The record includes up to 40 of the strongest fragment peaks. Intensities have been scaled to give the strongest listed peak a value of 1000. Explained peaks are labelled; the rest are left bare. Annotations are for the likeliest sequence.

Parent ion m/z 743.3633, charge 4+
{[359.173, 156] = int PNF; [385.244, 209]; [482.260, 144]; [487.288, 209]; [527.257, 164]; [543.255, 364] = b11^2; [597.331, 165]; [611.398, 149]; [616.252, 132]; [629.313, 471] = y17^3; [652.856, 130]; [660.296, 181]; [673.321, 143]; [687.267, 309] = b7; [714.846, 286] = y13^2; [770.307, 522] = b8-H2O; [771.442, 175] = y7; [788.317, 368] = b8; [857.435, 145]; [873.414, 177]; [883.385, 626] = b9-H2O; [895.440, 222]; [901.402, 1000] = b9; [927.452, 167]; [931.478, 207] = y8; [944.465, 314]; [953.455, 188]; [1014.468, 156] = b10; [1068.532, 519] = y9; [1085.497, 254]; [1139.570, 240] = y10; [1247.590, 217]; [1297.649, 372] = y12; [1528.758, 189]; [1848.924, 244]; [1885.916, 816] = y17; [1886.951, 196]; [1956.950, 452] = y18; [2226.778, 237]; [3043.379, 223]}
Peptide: GGHFC(+57.02)GATLIAPNFVMSAAHC(+57.02)VANVNVR
Conf.: 90%
Could also be: none in contention
Modified residues: carbamidomethylation on C5 and carbamidomethylation on C21 | Molecular formula: C128H200N40O36S3 | Theoretical neutral mass: 2969.4211 Da | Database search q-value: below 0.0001 | Source protein: Neutrophil elastase (ELANE, P08246) | Position in protein: 51-78 | Measured neutral mass: 2969.424 Da | Order not fixed by the main ion series: G1-A7, P12-V15, S17-A18, V22-R28

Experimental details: The sample material stems from Homo sapiens. Proteins were proteolysed with trypsin. Acquisition was done on maXis.